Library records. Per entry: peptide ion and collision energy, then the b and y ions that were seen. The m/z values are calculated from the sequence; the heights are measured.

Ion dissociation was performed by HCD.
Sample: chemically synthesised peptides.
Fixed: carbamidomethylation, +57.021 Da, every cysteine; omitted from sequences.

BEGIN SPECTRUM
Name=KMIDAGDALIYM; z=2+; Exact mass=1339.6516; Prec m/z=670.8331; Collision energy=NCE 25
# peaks
150.058 [8.7] = y1
313.122 [70.4] = y2
373.227 [1.7] = b3
401.692 [1.8] = b8++
426.206 [3.3] = y3
458.234 [4.8] = b9++
488.254 [1.1] = b4
514.776 [5.1] = b10++
539.290 [0.9] = y4
559.291 [1.2] = b5
596.308 [1.5] = b11++
731.339 [1.6] = b7
802.376 [9.9] = b8
915.460 [43.4] = b9
1028.544 [100.0] = b10
1191.608 [10.4] = b11
END SPECTRUM

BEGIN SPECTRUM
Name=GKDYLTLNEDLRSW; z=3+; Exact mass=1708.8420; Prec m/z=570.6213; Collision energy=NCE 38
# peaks
186.124 [12.7] = b2
205.097 [9.8] = y1
281.161 [0.9] = y4++
292.129 [10.9] = y2
301.151 [16.5] = b3
339.676 [2.5] = b6++
396.219 [3.2] = b7++
403.196 [0.7] = y6++
448.230 [27.6] = y3
464.214 [11.3] = b4
517.761 [0.6] = b9++
561.314 [100.0] = y4
577.298 [13.7] = b5
676.341 [47.0] = y5
678.346 [17.9] = b6
791.430 [4.1] = b7
805.384 [25.2] = y6
905.473 [1.7] = b8
919.427 [43.0] = y7
1032.511 [4.4] = y8
1133.559 [1.7] = y9
END SPECTRUM

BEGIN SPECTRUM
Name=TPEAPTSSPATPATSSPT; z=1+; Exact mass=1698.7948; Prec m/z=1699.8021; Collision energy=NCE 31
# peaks
199.108 [14.9] = b2
399.187 [27.2] = b4
496.240 [20.4] = b5
597.288 [17.5] = b6
660.320 [100.0] = y7
684.320 [13.5] = b7
761.368 [19.5] = y8
771.352 [27.4] = b8
929.457 [65.9] = y10
939.442 [28.6] = b10
1016.490 [12.6] = y11
1040.490 [36.6] = b11
1301.622 [21.2] = y14
END SPECTRUM